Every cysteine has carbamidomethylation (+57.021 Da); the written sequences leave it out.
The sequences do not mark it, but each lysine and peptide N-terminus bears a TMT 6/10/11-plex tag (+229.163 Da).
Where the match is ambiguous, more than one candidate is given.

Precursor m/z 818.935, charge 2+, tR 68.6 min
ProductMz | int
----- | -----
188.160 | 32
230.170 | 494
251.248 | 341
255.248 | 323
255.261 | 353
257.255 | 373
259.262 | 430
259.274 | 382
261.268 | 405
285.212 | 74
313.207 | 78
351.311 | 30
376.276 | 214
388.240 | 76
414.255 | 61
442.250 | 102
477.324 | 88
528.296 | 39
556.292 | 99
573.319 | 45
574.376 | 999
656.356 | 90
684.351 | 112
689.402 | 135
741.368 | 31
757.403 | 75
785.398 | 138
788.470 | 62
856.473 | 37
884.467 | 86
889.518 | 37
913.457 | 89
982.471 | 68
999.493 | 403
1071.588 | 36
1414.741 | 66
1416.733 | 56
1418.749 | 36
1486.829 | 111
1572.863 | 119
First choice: M[+15.9949]ENQTVDPTK
ID confidence: confident, 99%
PTMs: oxidation on M1 | Calculated monoisotopic mass: 1635.8544 Da | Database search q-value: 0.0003 | Precursor neutral mass: 1635.855 Da
What each peak is:
  574.376 y3
  230.170 tag ion
  999.493 b7-CH4SO
  376.276 y1
  785.398 b5-CH4SO
  689.402 y4
  684.351 b4-CH4SO
  442.250 b2-CH4SO
  556.292 b3-CH4SO
  477.324 y2
  884.467 b6-CH4SO
  788.470 y5
  889.518 y6

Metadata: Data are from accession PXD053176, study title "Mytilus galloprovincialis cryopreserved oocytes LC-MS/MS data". This one is from Mytilus galloprovincialis. Conditions of this sample: material: oocytes; multiplexed conditions: seawater control, DMSO 1.5 M, ethylene glycol 1.5 M, each cryoprotectant with flash freezing or monitored slow freezing; fraction: 3. The protease here was trypsin. Measurements were performed with LTQ Orbitrap Elite as the instrument.